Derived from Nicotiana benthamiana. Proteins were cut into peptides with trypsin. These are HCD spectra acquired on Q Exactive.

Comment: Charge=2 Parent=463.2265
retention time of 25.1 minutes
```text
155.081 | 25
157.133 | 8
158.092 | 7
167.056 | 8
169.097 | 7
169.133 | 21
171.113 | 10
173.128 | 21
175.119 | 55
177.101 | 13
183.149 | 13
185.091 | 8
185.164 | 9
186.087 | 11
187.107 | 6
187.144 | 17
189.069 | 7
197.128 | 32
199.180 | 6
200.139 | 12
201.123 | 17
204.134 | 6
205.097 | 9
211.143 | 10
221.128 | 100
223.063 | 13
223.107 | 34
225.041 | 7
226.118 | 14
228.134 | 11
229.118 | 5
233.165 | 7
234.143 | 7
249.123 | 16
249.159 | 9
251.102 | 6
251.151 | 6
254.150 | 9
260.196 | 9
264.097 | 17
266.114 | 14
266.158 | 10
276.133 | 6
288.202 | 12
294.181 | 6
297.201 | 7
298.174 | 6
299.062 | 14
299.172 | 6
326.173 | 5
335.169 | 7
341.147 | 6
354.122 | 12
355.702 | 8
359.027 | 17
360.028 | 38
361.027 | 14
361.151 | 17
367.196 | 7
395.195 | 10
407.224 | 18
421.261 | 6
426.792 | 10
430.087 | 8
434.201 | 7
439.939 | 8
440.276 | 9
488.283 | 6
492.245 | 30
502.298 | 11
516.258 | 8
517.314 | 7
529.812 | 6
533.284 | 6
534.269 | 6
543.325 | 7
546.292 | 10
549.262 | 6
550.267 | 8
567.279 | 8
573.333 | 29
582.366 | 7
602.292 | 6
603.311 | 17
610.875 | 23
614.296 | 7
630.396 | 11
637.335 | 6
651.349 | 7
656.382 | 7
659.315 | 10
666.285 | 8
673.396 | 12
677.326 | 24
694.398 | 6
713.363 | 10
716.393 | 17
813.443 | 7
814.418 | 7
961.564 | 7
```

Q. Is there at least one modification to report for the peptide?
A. No.

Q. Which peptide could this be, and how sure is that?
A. TFMEELR
Est. probability: 90%
Runners-up: none in contention

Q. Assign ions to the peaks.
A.
221.128 a2
175.119 y1
677.326 y5
249.123 b2
288.202 y2
659.315 y5-H2O
546.292 y4
158.092 y1-NH3

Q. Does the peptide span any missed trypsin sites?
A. No.

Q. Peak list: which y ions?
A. y1, y2, y4 and y5.

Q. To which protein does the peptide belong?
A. Translational activator GCN1 isoform X1 (LOC104225374, A0A1U7WMG3, Nicotiana sylvestris), residues 171 to 177; it is shared, with other genes numbering 2.

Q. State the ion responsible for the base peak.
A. The peak at m/z 221.128 belongs to a2, i.e. the first 2 residues (TF), charge 1+, minus CO.